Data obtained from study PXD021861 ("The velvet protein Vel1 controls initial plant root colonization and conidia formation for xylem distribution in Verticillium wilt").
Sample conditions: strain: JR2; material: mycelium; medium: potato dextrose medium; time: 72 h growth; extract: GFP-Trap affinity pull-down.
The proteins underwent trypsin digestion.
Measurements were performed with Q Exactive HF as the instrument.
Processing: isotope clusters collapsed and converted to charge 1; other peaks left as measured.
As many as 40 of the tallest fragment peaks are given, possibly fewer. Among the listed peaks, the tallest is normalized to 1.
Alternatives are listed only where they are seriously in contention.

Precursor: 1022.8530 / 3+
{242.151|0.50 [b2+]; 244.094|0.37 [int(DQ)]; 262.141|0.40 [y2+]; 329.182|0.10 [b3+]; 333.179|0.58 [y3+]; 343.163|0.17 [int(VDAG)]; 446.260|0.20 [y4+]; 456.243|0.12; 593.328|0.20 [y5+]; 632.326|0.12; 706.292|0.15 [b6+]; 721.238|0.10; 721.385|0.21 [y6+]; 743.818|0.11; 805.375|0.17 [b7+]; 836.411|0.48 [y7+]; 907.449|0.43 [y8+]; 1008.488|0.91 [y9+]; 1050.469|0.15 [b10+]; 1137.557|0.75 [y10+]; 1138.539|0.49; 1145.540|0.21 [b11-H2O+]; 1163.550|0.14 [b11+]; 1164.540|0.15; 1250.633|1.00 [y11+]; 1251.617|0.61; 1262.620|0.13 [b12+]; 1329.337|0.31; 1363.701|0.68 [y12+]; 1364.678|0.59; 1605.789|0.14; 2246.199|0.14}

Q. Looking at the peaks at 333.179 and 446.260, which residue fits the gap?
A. Observed difference: 113.081. Matching residue: leucine or isoleucine (L/I). Residue mass: 113.084.

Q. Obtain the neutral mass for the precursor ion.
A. 3065.537 Da, which is the difference m/z − 1.00728 multiplied by 3.

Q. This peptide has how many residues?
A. A total of 29 residues.

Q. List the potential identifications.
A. IQSFDDVSGTLVVDAGVILETADQFLADK
Chance of being right: 99%

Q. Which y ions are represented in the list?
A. y2, y3, y4, y5, y6, y7, y8, y9, y10, y11 and y12.

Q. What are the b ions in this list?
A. b2, b3, b6, b7, b10, b11 and b12.

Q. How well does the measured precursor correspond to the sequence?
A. Using the theoretical m/z of 1022.8554, one obtains an error of -2.4 ppm.